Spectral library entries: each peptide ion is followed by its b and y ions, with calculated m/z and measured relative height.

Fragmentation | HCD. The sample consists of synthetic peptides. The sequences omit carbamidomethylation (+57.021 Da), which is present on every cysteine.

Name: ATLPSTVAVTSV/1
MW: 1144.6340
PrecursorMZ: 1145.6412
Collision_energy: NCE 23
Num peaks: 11
476.271 4 y5+
571.309 4 b6+
575.340 7 y6+
670.377 52 b7+
676.388 4 y7+
741.414 44 b8+
840.483 100 b9+
860.472 92 y9+
941.530 57 b10+
973.556 17 y10+
1028.562 25 b11+

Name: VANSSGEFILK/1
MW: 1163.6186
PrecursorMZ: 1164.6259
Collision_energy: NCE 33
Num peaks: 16
147.113 9 y1+
260.197 45 y2+
285.156 16 b3+
372.188 33 b4+
373.281 23 y3+
516.241 24 b6+
520.349 100 y4+
645.284 69 b7+
649.392 13 y5+
706.413 33 y6+
792.352 88 b8+
793.445 35 y7+
880.477 25 y8+
905.436 49 b9+
994.520 32 y9+
1018.520 24 b10+

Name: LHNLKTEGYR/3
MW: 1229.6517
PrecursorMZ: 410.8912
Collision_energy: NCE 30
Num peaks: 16
175.119 22 y1+
251.150 68 b2+
313.151 12 y5++
338.182 10 y2+
365.193 49 b3+
377.198 19 y6++
395.204 79 y3+
433.740 6 y7++
478.277 14 b4+
490.762 43 y8++
524.246 70 y4+
559.291 46 y9++
625.294 100 y5+
753.389 38 y6+
866.473 15 y7+
980.516 15 y8+

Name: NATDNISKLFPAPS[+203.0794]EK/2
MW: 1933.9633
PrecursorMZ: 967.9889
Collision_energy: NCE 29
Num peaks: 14
147.113 11 y1+
276.155 5 y2+
287.135 6 b3+
402.162 11 b4+
516.205 19 b5+
663.320 17 y4+
716.321 12 b7+
831.409 17 y6+
844.416 13 b8+
957.500 50 b9+
978.478 11 y7+
1104.568 100 b10+
1272.658 38 b12+
1306.689 11 y10+

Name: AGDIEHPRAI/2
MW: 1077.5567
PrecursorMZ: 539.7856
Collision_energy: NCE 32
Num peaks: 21
129.066 7 b2+
132.102 3 y1+
203.139 1 y2+
244.093 43 b3+
297.180 16 y5++
357.177 7 b4+
359.240 6 y3+
361.701 8 y6++
418.243 11 y7++
438.720 6 b8++
456.293 100 y4+
474.238 4 b9++
475.756 13 y8++
486.219 5 b5+
504.267 21 y9++
593.352 66 y5+
623.278 17 b6+
722.394 60 y6+
835.478 10 y7+
950.505 8 y8+
1007.527 4 y9+

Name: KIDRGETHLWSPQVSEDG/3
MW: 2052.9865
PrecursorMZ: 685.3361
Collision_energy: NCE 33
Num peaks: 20
191.066 56 y2+
320.109 7 y3+
357.213 2 b3+
407.141 12 y4+
469.246 21 b8++
506.209 3 y5+
525.788 39 b9++
618.828 32 b10++
662.344 100 b11++
699.378 6 b6+
710.870 22 b12++
774.900 99 b13++
800.426 3 b7+
824.434 27 b14++
867.950 9 b15++
932.471 6 b16++
937.485 12 b8+
1050.569 15 b9+
1236.648 10 b10+
1323.680 7 b11+